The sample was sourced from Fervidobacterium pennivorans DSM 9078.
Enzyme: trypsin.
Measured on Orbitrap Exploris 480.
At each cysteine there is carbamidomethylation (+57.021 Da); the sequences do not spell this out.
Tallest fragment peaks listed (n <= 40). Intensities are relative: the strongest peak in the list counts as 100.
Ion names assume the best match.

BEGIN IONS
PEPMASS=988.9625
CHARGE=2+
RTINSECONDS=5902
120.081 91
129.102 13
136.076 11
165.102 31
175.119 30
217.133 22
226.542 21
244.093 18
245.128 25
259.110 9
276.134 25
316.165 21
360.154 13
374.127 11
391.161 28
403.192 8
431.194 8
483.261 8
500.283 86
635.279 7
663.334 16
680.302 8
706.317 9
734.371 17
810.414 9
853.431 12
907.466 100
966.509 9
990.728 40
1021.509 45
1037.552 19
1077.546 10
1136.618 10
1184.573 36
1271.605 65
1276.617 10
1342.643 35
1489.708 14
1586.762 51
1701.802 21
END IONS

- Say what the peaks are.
  y1 +R = 175.12, y4 +PVE = 500.28, y6 +FY = 810.41, y7 +P = 907.47, y8 +N = 1021.51, y9 +Y = 1184.57, y10 +S = 1271.61, y11 +A = 1342.64, y12 +F = 1489.71, y13 +P = 1586.76, y14 +D = 1701.80, b2 +FQ = 276.13, b3 +D = 391.16, b5 +PF = 635.28, b6 +A = 706.32, b2-NH3 = 259.11, internal-PF-CO = 217.13, internal-QD = 244.09, internal-PF = 245.13, internal-PFA = 316.17, internal-DPF = 360.15, internal-DPFA = 431.19, internal-PFASYN = 680.30, Imm-F = 120.08, Imm-Y = 136.08

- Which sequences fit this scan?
  FQDPFASYNPFYPVER (prob. 0.99)

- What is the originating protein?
  ATPase component of various ABC-type transport systems with duplicated ATPase domain (Ferpe_0405, H9UAK2), residues 105 to 120.

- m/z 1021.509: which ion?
  The ion observed at m/z 1021.509 is y8. It represents the last 8 residues (NPFYPVER), charge 1+.

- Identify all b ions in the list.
  b2, b3, b5 and b6.